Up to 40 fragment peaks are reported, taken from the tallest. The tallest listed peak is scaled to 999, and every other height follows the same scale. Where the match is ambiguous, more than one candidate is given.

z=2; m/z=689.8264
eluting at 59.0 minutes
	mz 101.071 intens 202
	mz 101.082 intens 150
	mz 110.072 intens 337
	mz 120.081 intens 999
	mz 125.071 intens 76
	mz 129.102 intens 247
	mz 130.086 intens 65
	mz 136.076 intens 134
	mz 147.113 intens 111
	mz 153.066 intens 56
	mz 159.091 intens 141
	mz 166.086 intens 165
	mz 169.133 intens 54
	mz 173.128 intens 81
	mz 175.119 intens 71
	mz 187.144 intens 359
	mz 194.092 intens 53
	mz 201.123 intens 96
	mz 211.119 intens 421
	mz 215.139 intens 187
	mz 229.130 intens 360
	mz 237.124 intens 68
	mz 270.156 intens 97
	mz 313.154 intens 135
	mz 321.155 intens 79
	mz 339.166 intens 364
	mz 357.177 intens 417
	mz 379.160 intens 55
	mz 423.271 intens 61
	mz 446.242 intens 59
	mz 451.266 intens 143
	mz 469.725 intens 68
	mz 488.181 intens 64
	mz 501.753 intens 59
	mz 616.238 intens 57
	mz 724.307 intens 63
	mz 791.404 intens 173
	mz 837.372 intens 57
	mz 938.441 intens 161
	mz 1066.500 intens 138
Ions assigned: immonium Q = 101.071, immonium H = 110.072, immonium F = 120.081, y1 = 166.086, a2 = 187.144, b2 = 215.139, y2 = 313.154, a4 = 423.271, b4 = 451.266, b8++ = 469.725, int PNEM[+15.9949] = 488.181, int PNEM[+15.9949]Q = 616.238, b7 = 791.404, b8 = 938.441, b9 = 1066.500
Peptide call: TIVHPNEM[+15.9949]QFF
Posterior probability: 99%
Calculated monoisotopic mass: 1377.6387 Da
Matched intensity: 49%
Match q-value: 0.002
Observed mass: 1377.638 Da
Cleavage: one end was not made by the enzyme
Order not fixed by the main ion series: T1-I2, V3-H4, P5-E7

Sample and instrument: Biological source: Drosophila melanogaster. Protein cleavage by trypsin. Tandem mass spectra were obtained on Q Exactive by means of HCD fragmentation.